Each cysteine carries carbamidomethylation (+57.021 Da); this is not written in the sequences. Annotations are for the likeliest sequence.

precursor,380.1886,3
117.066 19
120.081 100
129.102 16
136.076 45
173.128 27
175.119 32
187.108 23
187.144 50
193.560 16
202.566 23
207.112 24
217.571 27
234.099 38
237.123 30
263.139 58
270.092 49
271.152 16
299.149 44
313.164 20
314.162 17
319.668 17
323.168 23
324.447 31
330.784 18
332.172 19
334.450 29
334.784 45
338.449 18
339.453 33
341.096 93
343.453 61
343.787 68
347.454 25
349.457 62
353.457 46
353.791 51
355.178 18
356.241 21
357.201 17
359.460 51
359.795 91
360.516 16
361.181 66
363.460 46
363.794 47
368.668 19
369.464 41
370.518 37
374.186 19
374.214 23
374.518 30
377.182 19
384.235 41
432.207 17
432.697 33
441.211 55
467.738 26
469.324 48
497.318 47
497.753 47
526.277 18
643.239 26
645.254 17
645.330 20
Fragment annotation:
117.066	a2
175.119	y1
332.172	y8(3+)
361.181	y9(3+)
368.668	y6-17(2+)
374.186	prec-18(3+)
374.214	y3
377.182	y6(2+)
432.207	y7-18(2+)
432.697	y7-17(2+)
441.211	y7(2+)
497.753	y8(2+)
ID: GSLQDLLAQR and a calcium ion in place of two protons (+37.947 Da), position not fixed by the fragments
Conf.: 40%
Runners-up: anything else (60%)
Neutral mass: 1137.544 Da

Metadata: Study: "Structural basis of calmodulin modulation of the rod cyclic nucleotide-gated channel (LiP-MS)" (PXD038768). The sample was prepared from Bos taurus. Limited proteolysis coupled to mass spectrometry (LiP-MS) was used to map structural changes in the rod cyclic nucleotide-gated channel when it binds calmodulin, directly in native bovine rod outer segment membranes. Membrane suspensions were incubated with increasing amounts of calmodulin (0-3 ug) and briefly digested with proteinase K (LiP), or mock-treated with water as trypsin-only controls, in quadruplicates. The sample: material: rod outer segment membranes. Enzyme used for proteolysis: trypsin. The spectra come from Orbitrap Exploris 480, and fragmentation was by HCD.